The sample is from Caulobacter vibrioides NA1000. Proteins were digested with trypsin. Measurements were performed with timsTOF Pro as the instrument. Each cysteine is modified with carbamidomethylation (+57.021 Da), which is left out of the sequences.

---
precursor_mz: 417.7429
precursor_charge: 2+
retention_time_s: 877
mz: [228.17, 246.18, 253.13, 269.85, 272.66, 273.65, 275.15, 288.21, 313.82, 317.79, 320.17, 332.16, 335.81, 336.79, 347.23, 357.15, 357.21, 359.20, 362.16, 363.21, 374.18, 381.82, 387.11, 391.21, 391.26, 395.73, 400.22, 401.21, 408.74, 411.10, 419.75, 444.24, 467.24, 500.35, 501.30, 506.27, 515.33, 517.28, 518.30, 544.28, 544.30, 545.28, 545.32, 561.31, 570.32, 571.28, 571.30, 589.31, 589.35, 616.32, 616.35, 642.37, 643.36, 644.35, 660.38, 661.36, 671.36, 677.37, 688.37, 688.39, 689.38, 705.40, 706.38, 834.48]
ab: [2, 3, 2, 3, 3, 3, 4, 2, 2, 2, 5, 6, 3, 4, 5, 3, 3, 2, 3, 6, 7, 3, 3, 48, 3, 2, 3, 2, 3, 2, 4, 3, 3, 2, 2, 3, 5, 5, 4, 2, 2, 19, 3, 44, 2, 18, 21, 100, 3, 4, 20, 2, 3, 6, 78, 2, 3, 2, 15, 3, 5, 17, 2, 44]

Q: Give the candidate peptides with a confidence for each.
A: RYAPTVK - 95%

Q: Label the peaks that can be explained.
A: 228.17 (y2-H2O), 246.18 (y2), 320.17 (b2), 332.16 (int YAP), 347.23 (y3), 363.21 (a3), 374.18 (b3-NH3), 391.21 (b3), 408.74 (precursor-H2O++), 561.31 (a5), 571.30 (b5-H2O), 589.31 (b5), 661.36 (y6-NH3), 834.48 (precursor)